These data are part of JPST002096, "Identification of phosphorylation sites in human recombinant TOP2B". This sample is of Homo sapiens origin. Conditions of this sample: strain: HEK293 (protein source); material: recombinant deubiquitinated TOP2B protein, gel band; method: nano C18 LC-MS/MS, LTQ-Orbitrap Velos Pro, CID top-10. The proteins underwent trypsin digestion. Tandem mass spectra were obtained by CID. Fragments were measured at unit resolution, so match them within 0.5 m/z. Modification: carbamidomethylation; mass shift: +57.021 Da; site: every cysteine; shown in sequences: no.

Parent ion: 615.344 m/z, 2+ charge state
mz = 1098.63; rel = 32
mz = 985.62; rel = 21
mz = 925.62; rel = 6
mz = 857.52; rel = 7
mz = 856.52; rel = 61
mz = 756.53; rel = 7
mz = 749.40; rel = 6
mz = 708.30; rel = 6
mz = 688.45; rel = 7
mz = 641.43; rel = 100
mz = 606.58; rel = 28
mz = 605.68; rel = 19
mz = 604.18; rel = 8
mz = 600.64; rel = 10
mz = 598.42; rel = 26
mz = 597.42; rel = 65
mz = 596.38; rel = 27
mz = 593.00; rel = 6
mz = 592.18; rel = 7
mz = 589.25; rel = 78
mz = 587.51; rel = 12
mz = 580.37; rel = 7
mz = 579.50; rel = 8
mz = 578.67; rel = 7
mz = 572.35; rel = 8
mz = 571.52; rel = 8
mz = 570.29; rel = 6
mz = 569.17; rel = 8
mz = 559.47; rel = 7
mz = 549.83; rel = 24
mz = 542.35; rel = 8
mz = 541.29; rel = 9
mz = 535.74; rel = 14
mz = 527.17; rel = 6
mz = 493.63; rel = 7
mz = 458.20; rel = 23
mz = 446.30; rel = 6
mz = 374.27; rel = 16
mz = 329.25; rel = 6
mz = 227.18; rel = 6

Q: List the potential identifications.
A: LLFPAVDDNLL, near certain

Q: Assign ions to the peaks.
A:
b6	641.43
y5	589.25
y8	856.52
b10	1098.63
precursor-H2O(2+)	606.58
b9	985.62
b3	374.27
y5-NH3	572.35
y6	688.45
y8 M+1	857.52
b7	756.53

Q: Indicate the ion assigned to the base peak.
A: The ion observed at m/z 641.43 is b6. It represents the first 6 residues (LLFPAV), charge 1+.

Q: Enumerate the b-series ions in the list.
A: b3, b6, b7, b9 and b10.

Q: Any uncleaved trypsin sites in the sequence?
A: No.

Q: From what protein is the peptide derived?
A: DNA topoisomerase 2-beta (TOP2B, Q02880), residues 837 to 847.